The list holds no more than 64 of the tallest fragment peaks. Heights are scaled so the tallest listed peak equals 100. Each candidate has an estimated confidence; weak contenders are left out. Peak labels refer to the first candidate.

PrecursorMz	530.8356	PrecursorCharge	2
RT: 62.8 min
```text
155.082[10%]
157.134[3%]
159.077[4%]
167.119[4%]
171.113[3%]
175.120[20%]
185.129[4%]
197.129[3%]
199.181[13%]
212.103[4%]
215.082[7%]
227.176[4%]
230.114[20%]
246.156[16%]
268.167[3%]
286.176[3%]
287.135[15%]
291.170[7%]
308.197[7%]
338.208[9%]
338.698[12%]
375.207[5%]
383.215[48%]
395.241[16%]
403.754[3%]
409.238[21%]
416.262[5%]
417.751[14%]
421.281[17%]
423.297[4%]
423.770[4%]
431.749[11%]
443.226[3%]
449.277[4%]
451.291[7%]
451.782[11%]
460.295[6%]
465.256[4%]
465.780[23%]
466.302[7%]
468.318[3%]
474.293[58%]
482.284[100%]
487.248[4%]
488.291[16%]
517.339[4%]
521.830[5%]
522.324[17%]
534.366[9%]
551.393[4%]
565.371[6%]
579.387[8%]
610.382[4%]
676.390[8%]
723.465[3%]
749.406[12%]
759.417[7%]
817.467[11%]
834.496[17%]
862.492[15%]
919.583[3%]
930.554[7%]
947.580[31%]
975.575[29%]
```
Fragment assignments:
y1: 175.120
y2: 246.156
y3: 383.215
y4: 482.284
y5: 610.382
y6: 723.465
y7: 834.496
y7^2: 417.751
y8: 947.580
y8^2: 474.293
b2: 227.176
b3: 338.208
b4: 451.291
b5: 579.387
y4-NH3: 465.256
y7-NH3: 817.467
y7-NH3^2: 409.238
y8-NH3: 930.554
y8-NH3^2: 465.780
a2: 199.181
a4: 423.297
a5: 551.393
precursor-H2O^2: 521.830
precursor-NH3^2: 522.324
IE[Dehydrated]LK internal: 466.302
Interpretation: LIE[Dehydrated]LKVHAR
P(correct): 0.75
Could also be: none

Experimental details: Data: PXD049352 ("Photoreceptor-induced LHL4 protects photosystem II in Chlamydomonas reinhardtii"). The biological source of the sample is Chlamydomonas reinhardtii. The proteins underwent trypsin digestion. Instrument | Orbitrap Exploris 480.